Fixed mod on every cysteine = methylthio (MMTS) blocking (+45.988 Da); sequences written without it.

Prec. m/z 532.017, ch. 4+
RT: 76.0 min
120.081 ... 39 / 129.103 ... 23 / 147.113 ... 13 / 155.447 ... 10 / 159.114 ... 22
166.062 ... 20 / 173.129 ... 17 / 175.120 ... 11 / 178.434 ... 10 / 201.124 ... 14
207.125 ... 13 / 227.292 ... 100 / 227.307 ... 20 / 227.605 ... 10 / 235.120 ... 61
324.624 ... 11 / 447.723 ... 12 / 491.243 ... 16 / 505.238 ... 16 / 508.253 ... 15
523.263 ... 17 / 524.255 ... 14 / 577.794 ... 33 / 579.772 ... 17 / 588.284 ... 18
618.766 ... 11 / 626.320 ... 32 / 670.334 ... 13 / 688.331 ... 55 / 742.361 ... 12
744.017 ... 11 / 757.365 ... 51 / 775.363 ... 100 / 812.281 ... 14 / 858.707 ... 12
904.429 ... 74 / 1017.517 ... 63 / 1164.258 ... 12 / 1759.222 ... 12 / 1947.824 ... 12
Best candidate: VSSETVRDPHLFSFSFNR (0.99)
Modifications: none | Formula: C95H141N27O29 | Calculated mass: 2124.0389 Da | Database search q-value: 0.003 | Residues the ladder does not order: V1-V6, R7-D8, S15-N17
Interpreted peaks: 904.429 [y7], 1017.517 [y8], 757.365 [y6], 120.081 [imm F], 577.794 [y9²⁺], 626.320 [y10²⁺], 159.114 [a2], 523.263 [y4], 508.253 [y12³⁺], 670.334 [y5], 175.120 [y1]

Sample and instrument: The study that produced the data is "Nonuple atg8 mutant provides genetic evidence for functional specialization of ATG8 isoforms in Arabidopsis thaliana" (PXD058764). The sample analysed here came from Arabidopsis thaliana. Sample conditions: strain: Col-0; material: seedlings, 7-day-old; extract: streptavidin pull-down of biotinylated proteins, on-bead trypsin digest. Protein digestion was performed with trypsin. Peptides were fragmented with HCD and the spectra were recorded on Orbitrap Exploris 480.